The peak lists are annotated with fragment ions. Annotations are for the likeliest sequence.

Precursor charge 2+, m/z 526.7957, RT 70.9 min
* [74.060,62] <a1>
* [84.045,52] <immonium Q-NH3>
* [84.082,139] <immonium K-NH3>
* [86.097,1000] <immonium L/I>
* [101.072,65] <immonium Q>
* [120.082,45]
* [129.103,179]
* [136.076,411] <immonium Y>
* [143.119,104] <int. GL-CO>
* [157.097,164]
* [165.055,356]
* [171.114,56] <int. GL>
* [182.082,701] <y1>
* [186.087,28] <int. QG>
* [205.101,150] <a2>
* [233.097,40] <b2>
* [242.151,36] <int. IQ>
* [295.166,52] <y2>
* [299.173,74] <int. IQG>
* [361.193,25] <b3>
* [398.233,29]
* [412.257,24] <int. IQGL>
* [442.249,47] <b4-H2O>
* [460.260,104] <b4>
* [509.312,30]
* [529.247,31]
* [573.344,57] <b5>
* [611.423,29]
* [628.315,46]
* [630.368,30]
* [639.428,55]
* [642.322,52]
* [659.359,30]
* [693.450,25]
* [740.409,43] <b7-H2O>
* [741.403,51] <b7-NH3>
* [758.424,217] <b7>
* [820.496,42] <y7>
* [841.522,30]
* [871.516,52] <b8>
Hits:
1. TMKVIQGLY - 0.98
Modifications: none
Formula: C48H81N11O13S
Calculated monoisotopic mass: 1051.5736 Da
Precursor mass error: +3.1 ppm
Matched intensity: 76%
Bonds covered: 6 of 8
From protein: Ribonucleoside-diphosphate reductase large subunit (RRM1, P23921)
Protein positions: 40-48
Protein's organism: Homo sapiens
Observed mass: 1051.577 Da
Residues the ladder does not order: T1-M2, Q6-G7

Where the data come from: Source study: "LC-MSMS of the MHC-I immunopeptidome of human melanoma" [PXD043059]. The sample is from Homo sapiens. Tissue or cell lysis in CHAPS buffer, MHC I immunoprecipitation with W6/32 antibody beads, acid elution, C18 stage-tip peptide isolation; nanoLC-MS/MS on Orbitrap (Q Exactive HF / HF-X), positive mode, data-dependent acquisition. Sample details: extract: MHC class I immunoprecipitated peptides. Protease: none.